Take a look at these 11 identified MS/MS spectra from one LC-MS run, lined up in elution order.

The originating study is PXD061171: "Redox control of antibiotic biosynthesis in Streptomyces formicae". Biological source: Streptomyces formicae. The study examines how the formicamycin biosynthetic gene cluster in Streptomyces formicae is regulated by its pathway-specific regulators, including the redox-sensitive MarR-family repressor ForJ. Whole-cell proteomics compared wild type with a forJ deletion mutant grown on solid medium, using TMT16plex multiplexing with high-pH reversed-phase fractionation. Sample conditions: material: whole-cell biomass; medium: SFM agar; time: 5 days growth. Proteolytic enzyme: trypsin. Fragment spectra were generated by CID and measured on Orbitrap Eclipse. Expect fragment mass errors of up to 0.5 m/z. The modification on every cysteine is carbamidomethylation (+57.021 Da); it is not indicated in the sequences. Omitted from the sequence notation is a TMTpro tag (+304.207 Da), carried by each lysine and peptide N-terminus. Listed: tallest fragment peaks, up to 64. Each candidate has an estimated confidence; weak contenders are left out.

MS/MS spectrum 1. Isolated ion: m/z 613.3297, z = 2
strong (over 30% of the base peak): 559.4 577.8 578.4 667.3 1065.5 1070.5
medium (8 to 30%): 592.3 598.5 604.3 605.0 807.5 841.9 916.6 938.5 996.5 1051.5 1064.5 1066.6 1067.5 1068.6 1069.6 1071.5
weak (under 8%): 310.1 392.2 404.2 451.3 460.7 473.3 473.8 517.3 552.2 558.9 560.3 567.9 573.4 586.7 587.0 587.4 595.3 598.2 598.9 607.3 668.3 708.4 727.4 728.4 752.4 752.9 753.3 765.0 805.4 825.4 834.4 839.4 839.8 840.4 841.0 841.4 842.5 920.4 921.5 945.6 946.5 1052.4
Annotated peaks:
  559.4 y5
  834.4 y7
  392.2 b1
  552.2 b2
  667.3 b3
  825.4 b5
  938.5 b6
  1051.5 b7
  807.5 b5-H2O
  920.4 b6-H2O
  604.3 parent-H2O²⁺
  560.3 y5 M+1
  668.3 b3 M+1
  1052.4 b7 M+1
Peptide candidates:
1. SCDASLLR - 0.98

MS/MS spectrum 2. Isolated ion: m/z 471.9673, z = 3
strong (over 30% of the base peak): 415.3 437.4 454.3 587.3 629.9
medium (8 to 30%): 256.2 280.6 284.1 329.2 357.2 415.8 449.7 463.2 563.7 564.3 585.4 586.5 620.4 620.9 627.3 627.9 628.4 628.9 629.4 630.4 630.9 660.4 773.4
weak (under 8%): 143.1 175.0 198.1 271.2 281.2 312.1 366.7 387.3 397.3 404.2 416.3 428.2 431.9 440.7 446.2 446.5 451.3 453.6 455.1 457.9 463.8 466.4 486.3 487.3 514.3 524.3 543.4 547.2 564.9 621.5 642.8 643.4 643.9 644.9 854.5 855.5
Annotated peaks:
  175.0 y1
  387.3 y3
  486.3 y4
  585.4 y5
  854.5 y8
  404.2 b1
  280.6 b2²⁺
  329.2 b3²⁺
  415.3 b5²⁺
  514.3 b7²⁺
  564.3 b8²⁺
  620.4 b9²⁺
  271.2 y2-NH3
  543.4 b2-NH3
  629.4 a3
Peptide candidates:
1. VRPGDVVVLR - 0.99

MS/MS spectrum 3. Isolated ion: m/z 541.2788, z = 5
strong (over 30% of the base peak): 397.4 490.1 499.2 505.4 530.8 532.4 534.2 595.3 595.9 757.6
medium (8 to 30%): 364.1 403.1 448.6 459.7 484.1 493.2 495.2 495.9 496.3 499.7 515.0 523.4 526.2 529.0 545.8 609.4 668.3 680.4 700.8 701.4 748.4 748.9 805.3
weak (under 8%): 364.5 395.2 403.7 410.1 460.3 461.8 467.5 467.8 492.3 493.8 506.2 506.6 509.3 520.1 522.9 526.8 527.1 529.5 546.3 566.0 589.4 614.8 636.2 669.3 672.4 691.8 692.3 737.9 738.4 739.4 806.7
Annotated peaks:
  668.3 y5
  805.3 y6
  459.7 y7²⁺
  495.2 y8²⁺
  545.8 y9²⁺
  595.3 y10²⁺
  680.4 y12²⁺
  737.9 y13²⁺
  526.2 y14³⁺
  700.8 b11²⁺
  757.6 b12²⁺
  748.4 b12-H2O²⁺
  669.3 y5 M+1
Peptide candidates:
1. LHGSENQGTDGLVTAIHGSYWR - 0.90

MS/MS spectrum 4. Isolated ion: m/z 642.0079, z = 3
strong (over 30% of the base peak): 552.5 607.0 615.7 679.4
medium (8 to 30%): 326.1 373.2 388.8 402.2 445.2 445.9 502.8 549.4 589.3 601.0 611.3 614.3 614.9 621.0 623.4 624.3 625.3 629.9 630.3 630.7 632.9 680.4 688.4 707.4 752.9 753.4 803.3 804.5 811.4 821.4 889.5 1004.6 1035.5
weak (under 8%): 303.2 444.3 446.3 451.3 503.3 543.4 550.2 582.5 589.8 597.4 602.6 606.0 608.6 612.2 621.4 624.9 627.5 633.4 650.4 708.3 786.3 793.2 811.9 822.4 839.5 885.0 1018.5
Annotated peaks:
  303.2 y2
  402.2 y3
  549.4 y4
  650.4 y5
  707.4 y6
  821.4 y7
  1035.5 y9
  623.4 y11²⁺
  679.4 b4
  889.5 b6
  1004.6 b7
  502.8 b7²⁺
  552.5 b8²⁺
  811.4 b13²⁺
  633.4 y5-NH3
  1018.5 y9-NH3
  543.4 b8-H2O²⁺
  688.4 b11²⁺ or y12²⁺
  680.4 b4 M+1
  708.3 y6 M+1
  822.4 y7 M+1
Peptide candidates:
1. SGTEPIDVNGTFVQR - 0.99

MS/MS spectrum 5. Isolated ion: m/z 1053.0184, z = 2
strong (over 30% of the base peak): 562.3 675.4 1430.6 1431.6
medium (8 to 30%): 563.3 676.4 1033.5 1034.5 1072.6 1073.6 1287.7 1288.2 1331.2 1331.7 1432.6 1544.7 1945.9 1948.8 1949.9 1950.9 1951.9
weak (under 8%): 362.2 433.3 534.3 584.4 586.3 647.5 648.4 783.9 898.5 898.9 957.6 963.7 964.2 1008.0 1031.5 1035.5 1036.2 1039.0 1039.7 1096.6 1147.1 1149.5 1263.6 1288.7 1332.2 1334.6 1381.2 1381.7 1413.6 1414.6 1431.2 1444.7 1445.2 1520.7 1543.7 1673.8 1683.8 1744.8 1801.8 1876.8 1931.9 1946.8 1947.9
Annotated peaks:
  586.3 y4
  1033.5 y8
  1430.6 y12
  1543.7 y13
  362.2 b1
  433.3 b2
  562.3 b3
  675.4 b4
  957.6 b7
  1072.6 b8
  1413.6 y12-NH3
  534.3 a3
  647.5 a4
  563.3 b3 M+1
  676.4 b4 M+1
Peptide candidates:
1. GAEIPANDSTCVYTFR - 0.90

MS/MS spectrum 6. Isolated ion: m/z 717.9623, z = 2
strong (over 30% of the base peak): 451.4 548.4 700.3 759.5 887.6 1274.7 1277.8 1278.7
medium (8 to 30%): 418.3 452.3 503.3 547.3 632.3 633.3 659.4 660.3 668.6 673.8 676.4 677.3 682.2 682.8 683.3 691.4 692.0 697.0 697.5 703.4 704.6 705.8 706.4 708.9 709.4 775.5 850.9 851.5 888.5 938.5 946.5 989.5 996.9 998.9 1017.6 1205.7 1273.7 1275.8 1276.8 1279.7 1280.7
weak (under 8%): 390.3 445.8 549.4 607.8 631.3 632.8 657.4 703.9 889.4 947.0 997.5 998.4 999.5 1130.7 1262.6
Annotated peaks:
  451.4 y1
  548.4 y2
  676.4 y3
  775.5 y4
  1017.6 y6
  418.3 b1
  547.3 b2
  660.3 b3
  759.5 b4
  887.6 b5
  659.4 y3-NH3
  390.3 a1
  708.9 parent-H2O²⁺
  452.3 y1 M+1
  549.4 y2 M+1
  677.3 y3 M+1
Peptide candidates:
1. IELVQPK - 0.99

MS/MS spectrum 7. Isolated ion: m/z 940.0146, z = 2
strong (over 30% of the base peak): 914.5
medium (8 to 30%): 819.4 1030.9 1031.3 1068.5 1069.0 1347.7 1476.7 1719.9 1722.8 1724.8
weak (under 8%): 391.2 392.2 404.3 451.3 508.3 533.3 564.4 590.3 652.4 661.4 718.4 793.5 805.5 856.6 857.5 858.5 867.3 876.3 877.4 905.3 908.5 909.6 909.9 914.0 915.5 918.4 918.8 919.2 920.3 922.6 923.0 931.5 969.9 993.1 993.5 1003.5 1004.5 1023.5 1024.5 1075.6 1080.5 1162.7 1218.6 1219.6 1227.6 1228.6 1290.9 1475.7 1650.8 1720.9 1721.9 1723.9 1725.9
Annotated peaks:
  451.3 y1
  508.3 y2
  652.4 y4
  856.6 y6
  1003.5 y7
  1218.6 y10
  1475.7 y13
  404.3 b1
  533.3 b2
  590.3 b3
  661.4 b4
  718.4 b5
  805.5 b6
  876.3 b7
  1023.5 b8
  1080.5 b9
  1227.6 b10
  858.5 b7-H2O
  857.5 y6 M+1
Peptide candidates:
1. VEGAGSAFGFGSGK - 0.90

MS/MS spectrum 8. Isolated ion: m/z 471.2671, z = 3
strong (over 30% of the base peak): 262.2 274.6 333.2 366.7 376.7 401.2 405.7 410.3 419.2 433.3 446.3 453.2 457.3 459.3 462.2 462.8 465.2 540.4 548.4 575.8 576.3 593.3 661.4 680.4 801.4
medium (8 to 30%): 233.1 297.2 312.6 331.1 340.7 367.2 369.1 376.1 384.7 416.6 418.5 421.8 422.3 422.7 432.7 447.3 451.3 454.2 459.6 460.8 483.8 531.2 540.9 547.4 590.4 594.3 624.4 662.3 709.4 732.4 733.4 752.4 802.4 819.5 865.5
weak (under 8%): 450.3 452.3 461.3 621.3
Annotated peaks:
  262.2 y2
  333.2 y3
  446.3 y4
  593.3 y5
  297.2 y5²⁺
  680.4 y6
  340.7 y6²⁺
  376.7 y7²⁺
  590.4 b3
  661.4 b4
  732.4 b5
  366.7 b5²⁺
  819.5 b6
  410.3 b6²⁺
  483.8 b7²⁺
  540.4 b8²⁺
  575.8 b9²⁺
  401.2 b6-H2O²⁺
  465.2 parent-H2O³⁺
  447.3 y4 M+1
  594.3 y5 M+1
  662.3 b4 M+1
Peptide candidates:
1. LDGAASFLASR - 0.99

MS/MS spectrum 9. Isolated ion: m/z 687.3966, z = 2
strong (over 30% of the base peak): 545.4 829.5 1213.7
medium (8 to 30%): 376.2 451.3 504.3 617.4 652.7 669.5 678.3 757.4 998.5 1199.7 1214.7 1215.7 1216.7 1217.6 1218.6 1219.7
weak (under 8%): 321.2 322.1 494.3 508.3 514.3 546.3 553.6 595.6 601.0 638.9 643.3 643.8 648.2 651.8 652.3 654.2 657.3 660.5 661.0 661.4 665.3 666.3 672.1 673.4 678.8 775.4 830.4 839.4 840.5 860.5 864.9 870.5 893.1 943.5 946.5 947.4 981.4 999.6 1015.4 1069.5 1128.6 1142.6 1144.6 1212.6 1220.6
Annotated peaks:
  545.4 y4
  660.5 y5
  757.4 y6
  870.5 y7
  998.5 y8
  376.2 b1
  504.3 b2
  617.4 b3
  829.5 b5
  1128.6 b7
  1199.7 b8
  643.3 y5-NH3
  981.4 y8-NH3
  678.3 parent-H2O²⁺
  546.3 y4 M+1
  830.4 b5 M+1
  999.6 y8 M+1
Peptide candidates:
1. AQLPDWLAR - 0.99

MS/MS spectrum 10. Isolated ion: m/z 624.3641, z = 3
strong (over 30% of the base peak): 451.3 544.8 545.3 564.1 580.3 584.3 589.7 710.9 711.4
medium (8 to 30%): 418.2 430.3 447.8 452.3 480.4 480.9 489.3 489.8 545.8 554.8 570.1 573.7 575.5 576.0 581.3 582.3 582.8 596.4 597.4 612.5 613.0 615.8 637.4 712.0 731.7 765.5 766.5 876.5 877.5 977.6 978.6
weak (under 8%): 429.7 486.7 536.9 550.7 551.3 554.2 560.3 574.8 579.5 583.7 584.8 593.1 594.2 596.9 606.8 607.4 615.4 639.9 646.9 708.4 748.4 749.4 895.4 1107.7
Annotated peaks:
  451.3 y1
  580.3 y2
  708.4 y3
  765.5 y4
  447.8 y5²⁺
  554.8 y7²⁺
  418.2 b1
  876.5 b5
  977.6 b6
  582.8 b8²⁺
  710.9 b10²⁺
  748.4 y4-NH3
  429.7 b5-H2O²⁺
  480.4 b6-H2O²⁺
  544.8 b7-H2O²⁺
  637.4 b9-H2O²⁺
  489.3 b6²⁺ or y6-H2O²⁺
  452.3 y1 M+1
  766.5 y4 M+1
  877.5 b5 M+1
Peptide candidates:
1. LPFTLTEGQEK - 0.99

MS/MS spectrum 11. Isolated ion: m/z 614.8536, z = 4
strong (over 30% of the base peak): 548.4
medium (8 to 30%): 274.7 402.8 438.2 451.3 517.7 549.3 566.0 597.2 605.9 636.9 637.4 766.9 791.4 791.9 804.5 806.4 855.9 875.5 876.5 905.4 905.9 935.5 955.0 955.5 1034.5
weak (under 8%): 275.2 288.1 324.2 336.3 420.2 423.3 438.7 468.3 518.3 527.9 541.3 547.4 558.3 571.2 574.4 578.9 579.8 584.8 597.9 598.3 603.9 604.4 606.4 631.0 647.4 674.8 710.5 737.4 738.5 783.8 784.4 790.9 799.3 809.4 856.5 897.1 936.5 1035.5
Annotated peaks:
  451.3 y1
  548.4 y2
  274.7 y2²⁺
  647.4 y3
  324.2 y3²⁺
  791.4 y11²⁺
  804.5 b5
  402.8 b5²⁺
  875.5 b6
  438.2 b6²⁺
  855.9 b13²⁺
  905.4 b14²⁺
  955.0 b15²⁺
  549.3 y2 M+1
  876.5 b6 M+1
Peptide candidates:
1. VLTADAPEFADYLVVPK - 0.90